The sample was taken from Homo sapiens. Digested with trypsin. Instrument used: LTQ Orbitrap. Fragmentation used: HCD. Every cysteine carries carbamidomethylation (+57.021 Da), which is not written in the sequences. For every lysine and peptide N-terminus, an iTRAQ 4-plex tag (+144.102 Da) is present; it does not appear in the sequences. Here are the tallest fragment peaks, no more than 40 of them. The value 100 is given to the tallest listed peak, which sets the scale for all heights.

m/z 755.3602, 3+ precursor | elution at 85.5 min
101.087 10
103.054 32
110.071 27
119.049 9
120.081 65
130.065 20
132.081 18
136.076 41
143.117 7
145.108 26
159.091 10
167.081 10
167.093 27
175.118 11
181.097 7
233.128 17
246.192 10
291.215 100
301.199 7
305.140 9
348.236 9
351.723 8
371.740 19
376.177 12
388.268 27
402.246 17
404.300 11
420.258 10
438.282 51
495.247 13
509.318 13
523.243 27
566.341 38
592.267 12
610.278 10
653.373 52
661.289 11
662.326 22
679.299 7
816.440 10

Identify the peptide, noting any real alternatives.
CAFSSQEPYFSYSGAFK 0.99

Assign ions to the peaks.
291.215 [y1], 438.282 [y2], 509.318 [y3], 566.341 [y4], 653.373 [y5], 816.440 [y6], 305.140 [b1], 376.177 [b2], 523.243 [b3], 610.278 [b4], 592.267 [b4-H2O], 679.299 [b5-H2O], 495.247 [a3], 120.081 [Imm-F], 136.076 [Imm-Y], 145.108 [tag ion]

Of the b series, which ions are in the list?
b1, b2, b3 and b4.

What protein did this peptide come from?
Lactotransferrin (LTF, P02788), residues 200 to 216.

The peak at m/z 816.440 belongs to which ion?
m/z 816.440 is labelled y6, which refers to the last 6 residues (YSGAFK), charge 1+.